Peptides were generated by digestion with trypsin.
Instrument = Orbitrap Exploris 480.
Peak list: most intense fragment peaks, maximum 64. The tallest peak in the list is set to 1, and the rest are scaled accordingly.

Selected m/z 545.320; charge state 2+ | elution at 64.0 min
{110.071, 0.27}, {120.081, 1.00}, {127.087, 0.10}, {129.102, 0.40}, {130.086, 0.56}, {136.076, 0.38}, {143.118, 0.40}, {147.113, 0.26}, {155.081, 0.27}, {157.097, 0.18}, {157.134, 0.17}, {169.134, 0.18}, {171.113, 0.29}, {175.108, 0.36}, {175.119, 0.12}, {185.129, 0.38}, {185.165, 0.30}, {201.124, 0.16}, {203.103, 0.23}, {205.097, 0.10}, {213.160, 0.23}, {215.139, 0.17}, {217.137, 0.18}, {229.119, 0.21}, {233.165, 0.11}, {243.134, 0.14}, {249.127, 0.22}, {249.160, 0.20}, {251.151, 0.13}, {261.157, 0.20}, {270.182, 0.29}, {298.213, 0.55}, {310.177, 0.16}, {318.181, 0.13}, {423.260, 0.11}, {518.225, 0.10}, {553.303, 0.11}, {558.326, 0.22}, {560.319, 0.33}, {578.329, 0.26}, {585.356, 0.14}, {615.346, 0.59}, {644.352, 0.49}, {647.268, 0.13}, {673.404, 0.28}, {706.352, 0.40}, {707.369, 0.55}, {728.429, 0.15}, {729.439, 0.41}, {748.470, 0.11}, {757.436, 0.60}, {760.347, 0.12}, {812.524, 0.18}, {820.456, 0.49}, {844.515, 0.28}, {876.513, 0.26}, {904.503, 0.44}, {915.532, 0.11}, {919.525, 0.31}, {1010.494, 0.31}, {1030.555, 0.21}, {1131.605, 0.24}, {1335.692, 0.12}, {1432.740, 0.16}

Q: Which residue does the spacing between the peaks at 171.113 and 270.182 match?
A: The gap equals 99.069 and corresponds to valine (V), which has a residue mass of 99.068.

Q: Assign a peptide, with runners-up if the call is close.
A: {"GIVIEFGINK": "very high, 99%"}

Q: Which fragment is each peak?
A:
120.081  imm. F
129.102  y1-H2O
130.086  y1-NH3
143.118  a2
147.113  y1
171.113  b2
261.157  y2
270.182  b3
318.181  int(FGI)
578.329  y5
707.369  y6
820.456  y7
919.525  y8